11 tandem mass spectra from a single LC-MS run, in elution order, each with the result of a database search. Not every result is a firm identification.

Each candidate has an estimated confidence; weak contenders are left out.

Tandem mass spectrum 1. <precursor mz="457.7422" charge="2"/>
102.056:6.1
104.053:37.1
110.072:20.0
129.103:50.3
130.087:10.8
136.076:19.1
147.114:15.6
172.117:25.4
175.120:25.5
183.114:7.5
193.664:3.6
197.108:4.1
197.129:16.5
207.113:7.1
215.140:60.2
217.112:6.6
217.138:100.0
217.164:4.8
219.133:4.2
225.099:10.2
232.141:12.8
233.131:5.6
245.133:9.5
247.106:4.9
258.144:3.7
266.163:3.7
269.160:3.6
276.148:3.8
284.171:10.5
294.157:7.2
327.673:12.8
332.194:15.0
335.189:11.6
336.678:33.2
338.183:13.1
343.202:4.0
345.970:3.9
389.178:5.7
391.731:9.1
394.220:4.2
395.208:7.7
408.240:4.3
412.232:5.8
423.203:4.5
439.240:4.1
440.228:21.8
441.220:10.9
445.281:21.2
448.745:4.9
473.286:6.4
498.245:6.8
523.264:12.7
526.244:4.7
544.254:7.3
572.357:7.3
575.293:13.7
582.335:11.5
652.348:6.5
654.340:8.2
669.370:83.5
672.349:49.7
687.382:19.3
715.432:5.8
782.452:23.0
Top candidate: EIPYQHK
Conf.: 0.95
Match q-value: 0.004
Peak assignments: a1 at 102.06 | imm H at 110.07 | y1-18 at 129.10 | y1-17 at 130.09 | imm Y at 136.08 | y1 at 147.11 | a2 at 215.14 | y2-18 at 266.16 | y2 at 284.17 | y5(2+) at 336.68 | y3-18 at 394.22 | y3-17 at 395.21 | y3 at 412.23 | internal PYQH at 526.24 | y4 at 575.29 | y5 at 672.35
Further peaks fit a co-eluting peptide: VKDVAIGGR [z=2] - y1 at 175.12 | y2 at 232.14 | b3 at 343.20 | y5 at 473.29 | y6 at 572.36 | y7 at 687.38

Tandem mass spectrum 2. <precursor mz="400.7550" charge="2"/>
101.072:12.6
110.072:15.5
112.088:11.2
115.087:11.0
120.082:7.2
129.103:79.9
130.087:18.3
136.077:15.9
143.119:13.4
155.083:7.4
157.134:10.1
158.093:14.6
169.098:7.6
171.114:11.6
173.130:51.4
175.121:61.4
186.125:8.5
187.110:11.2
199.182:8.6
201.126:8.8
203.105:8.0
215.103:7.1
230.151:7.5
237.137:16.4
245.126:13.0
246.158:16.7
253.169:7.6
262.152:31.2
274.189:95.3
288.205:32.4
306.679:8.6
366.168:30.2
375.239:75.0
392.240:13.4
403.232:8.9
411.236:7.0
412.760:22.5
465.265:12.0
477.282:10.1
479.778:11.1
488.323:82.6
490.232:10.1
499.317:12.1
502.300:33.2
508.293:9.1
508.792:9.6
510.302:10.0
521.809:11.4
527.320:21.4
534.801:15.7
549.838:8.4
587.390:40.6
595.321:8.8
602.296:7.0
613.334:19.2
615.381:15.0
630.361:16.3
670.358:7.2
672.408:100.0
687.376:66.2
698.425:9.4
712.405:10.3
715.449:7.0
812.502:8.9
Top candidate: KGILDVR
Conf.: 0.85
Next best: something unlisted [0.15]
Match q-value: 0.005
Peak assignments: imm R-17 at 112.09 | y1-17 at 158.09 | b2-17 at 169.10 | y1 at 175.12 | b2 at 186.13 | y2 at 274.19 | prec-17(2+) at 392.24 | y4 at 502.30 | b5 at 527.32 | y5 at 615.38 | y6 at 672.41
Further peaks fit a co-eluting peptide: TTKGPQVLLSR [z=3] - b2 at 203.11 | y2 at 262.15 | y3 at 375.24 | y4 at 488.32 | y5 at 587.39 | b6 at 613.33 | b7 at 712.41 | y6 at 715.45 | y7 at 812.50

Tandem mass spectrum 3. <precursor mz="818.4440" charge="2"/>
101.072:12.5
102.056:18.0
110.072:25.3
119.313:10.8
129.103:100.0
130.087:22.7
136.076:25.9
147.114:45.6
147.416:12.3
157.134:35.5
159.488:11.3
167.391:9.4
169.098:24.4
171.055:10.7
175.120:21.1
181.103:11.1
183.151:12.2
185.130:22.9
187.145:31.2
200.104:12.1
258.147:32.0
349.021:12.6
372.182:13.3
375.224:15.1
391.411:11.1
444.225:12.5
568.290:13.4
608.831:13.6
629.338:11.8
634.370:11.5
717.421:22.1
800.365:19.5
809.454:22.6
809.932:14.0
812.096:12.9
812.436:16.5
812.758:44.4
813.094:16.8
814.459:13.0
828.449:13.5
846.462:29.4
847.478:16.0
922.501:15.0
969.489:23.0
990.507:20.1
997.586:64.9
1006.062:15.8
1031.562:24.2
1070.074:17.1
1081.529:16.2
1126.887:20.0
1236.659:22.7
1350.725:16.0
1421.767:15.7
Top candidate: not identified

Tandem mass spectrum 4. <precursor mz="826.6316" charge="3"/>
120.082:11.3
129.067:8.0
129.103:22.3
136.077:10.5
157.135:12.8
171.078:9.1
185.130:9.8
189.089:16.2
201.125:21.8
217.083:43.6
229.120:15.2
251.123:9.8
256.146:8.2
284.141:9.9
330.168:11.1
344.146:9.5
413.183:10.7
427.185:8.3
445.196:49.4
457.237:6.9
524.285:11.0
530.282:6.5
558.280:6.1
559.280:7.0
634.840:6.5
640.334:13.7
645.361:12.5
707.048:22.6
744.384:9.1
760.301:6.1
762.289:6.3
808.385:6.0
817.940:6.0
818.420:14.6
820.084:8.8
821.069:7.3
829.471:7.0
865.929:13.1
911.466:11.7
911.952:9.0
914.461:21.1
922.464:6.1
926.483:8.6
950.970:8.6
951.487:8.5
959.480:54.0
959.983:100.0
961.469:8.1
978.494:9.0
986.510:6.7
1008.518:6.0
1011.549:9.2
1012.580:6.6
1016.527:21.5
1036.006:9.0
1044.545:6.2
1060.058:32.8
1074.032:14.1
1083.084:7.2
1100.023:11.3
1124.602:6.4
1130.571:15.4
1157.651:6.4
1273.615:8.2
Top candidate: unknown
A peptide near this m/z would explain some peaks: TDLDLPWEMTDKAEALKEQAGL [z=3] - b2 at 217.08 | b3 at 330.17 | b4 at 445.20 | b5 at 558.28 | y6 at 645.36 | y11 at 1157.65

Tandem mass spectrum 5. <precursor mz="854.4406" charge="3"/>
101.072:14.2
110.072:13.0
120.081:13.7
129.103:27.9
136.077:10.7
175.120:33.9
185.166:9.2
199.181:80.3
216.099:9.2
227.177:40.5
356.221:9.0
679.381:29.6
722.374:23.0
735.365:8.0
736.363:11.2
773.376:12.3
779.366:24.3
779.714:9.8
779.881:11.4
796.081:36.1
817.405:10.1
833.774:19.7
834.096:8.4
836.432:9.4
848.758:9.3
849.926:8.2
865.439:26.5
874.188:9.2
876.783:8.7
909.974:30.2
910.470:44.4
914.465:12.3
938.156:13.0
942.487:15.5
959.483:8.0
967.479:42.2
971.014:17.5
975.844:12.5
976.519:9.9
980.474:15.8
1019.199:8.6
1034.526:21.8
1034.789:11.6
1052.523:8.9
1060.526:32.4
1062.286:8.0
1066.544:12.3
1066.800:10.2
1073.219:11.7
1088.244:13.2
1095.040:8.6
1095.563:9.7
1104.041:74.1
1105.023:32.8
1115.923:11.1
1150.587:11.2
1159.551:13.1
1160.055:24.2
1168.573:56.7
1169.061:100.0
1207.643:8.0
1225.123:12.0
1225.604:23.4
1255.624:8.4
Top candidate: no peptide assigned

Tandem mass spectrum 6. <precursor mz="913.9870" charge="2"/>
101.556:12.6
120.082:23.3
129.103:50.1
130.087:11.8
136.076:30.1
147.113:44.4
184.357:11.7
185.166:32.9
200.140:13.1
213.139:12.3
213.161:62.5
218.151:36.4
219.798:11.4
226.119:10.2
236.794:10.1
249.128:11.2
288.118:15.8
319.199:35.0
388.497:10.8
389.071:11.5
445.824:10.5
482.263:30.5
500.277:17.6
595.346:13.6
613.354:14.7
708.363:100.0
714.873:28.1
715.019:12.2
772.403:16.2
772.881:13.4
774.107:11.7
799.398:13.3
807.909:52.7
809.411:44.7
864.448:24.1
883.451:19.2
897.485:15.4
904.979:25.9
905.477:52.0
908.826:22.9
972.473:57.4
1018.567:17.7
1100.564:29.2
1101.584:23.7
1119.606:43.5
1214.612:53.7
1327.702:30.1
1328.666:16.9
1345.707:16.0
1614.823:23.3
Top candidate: KIEELTGLKPSDPEDR
Conf.: 0.35
Next best: something unlisted [0.65]
Peak assignments: b4-18 at 482.26 | b4 at 500.28 | b5-18 at 595.35 | b5 at 613.35 | prec-18(2+) at 904.98 | prec-17(2+) at 905.48 | y11 at 1214.61 | y12 at 1327.70

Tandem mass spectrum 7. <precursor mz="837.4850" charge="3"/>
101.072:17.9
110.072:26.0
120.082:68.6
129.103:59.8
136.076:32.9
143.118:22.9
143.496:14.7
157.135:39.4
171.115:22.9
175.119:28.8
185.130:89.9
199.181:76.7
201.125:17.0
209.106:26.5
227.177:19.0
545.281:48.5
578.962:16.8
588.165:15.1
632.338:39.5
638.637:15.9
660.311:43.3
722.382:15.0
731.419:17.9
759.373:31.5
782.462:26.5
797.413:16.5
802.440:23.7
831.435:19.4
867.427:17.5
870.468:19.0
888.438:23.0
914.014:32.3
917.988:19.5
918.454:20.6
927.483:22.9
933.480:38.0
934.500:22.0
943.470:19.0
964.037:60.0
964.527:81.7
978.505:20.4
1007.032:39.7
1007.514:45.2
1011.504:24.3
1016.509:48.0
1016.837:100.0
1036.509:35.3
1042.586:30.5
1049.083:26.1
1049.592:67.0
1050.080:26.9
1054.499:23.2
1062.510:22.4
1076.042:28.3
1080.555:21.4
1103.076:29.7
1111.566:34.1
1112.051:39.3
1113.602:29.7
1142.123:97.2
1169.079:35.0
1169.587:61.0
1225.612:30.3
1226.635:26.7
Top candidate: unknown

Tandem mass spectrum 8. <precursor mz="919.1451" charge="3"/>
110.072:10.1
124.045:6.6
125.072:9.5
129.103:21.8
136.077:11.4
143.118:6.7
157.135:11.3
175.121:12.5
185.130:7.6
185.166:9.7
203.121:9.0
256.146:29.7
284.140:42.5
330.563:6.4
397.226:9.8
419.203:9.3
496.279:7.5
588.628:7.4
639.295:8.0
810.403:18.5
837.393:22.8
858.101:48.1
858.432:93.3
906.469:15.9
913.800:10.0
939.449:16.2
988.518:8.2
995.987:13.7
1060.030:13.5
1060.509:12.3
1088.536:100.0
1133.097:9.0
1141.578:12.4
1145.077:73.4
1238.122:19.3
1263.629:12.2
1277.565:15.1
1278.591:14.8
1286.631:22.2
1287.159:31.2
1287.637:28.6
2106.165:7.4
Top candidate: not identified

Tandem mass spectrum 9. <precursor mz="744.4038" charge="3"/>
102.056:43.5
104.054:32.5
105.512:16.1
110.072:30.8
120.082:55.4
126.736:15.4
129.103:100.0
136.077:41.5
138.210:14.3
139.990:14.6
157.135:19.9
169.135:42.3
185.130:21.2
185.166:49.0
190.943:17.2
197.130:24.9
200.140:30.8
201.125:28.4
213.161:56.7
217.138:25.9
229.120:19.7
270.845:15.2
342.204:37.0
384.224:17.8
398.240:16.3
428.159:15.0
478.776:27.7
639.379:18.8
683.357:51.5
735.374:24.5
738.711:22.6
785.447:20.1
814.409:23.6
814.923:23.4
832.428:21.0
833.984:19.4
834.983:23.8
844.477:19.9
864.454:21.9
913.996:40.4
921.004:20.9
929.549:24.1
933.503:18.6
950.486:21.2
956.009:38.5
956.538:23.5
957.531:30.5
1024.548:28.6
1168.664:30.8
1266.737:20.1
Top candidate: no confident match

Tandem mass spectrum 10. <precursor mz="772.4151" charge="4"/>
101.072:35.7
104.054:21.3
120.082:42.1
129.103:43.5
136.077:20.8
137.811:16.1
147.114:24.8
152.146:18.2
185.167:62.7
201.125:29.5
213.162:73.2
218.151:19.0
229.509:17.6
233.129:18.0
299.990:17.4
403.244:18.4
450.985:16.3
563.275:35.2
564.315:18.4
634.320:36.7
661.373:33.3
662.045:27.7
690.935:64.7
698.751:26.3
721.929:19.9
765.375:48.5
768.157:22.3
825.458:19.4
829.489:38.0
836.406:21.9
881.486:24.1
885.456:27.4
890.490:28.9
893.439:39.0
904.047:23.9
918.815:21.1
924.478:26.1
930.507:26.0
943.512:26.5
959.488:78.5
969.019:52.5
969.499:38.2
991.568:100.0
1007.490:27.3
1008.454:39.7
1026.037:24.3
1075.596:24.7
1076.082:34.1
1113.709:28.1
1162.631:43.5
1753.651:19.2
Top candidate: unassigned

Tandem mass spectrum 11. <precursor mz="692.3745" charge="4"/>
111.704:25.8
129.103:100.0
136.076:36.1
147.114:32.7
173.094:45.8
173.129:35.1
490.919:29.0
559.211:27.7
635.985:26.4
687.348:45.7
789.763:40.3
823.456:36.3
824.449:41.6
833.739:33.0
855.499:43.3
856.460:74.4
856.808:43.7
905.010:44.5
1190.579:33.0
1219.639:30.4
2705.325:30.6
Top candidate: none found

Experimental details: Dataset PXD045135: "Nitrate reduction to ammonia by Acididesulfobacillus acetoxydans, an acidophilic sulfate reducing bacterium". The biological material was derived from Acididesulfobacillus acetoxydans. Sample conditions: strain: DSM 29876; material: cells; medium: anoxic basal medium with glycerol and yeast extract; time: mid-exponential phase; treatment: nitrate as electron acceptor (20 mM nitrate). The digesting enzyme was trypsin. Data were collected with HCD fragmentation on Orbitrap Exploris 480.